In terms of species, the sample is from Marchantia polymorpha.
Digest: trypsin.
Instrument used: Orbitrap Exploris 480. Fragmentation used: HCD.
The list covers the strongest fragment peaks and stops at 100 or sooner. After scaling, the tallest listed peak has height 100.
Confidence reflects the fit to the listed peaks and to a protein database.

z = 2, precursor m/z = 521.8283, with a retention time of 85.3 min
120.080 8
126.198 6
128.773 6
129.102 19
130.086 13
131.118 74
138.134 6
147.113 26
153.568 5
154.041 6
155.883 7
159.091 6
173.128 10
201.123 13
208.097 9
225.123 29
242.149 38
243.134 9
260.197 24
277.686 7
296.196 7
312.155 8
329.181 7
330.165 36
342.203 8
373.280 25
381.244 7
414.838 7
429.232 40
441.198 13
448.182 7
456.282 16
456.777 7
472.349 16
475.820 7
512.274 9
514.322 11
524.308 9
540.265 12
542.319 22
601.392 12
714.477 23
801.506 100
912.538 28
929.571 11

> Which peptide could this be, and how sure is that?
IQSLEVLLK 99%

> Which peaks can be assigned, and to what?
y1 147.113; y2 260.197; y3 373.280; y4 472.349; y5 601.392; y6 714.477; y7 801.506; y8 929.571; b2 242.149; b3 329.181; y1-H2O 129.102; y1-NH3 130.086; y8-NH3 912.538; y8-H2O(2+) 456.282; y8-NH3(2+) 456.777; b2-NH3 225.123; b3-NH3 312.155; int(SL-CO) 173.128; int(SL) 201.123; int(LE) 243.134; int(SLE) 330.165; int(LEV) 342.203; int(SLEV) 429.232

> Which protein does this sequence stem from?
ZZ-type domain-containing protein (AXG93_4368s2420, A0A176VZR7), residues 1016 to 1024 (other genes whose proteins hold it: 1).

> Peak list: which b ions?
b2 and b3.

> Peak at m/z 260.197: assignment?
The ion y2 gives the peak at m/z 260.197; it corresponds to the last 2 residues (LK), charge 1+.